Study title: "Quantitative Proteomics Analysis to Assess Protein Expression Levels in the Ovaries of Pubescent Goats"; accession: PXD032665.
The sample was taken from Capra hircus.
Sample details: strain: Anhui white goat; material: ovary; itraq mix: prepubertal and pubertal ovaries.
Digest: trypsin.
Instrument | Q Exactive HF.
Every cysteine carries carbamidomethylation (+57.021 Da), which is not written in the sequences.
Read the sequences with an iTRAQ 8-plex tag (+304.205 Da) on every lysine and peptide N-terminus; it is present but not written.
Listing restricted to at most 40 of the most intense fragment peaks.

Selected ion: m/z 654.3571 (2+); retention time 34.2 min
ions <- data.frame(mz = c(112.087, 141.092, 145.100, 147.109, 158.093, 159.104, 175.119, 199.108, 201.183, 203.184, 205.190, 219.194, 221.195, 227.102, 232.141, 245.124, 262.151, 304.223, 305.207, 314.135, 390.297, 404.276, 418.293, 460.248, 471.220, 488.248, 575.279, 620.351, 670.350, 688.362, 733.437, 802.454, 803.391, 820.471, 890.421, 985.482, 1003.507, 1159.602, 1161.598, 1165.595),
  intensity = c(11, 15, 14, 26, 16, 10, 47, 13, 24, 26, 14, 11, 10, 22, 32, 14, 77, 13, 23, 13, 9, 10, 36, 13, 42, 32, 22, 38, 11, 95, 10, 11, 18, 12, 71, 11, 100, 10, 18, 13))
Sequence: ISDLSPESR (0.99)
Modifications: only the fixed ones
Chemical formula: C48[13C]7H94N15[15N]O20
Monoisotopic mass: 1306.7035 Da
Error: -3.0 ppm
Intensity explained: 61%
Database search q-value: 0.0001
Protein match: Peroxisomal bifunctional enzyme (EHHADH, A0A452E3C3)
Protein's organism: Capra hircus
Peak identities: 112.09 (Imm-R-NH3); 158.09 (y1-NH3+); 175.12 (y1+); 199.11 (internal PE-CO); 227.10 (internal PE); 245.12 (y2-NH3+); 262.15 (y2+); 314.14 (internal SPE); 390.30 (a1+); 418.29 (b1+); 471.22 (y4-NH3+); 488.25 (y4+); 575.28 (y5+); 620.35 (b3+); 670.35 (y6-H2O+); 688.36 (y6+); 733.44 (b4+); 802.45 (b5-H2O+); 803.39 (y7+); 820.47 (b5+); 890.42 (y8+)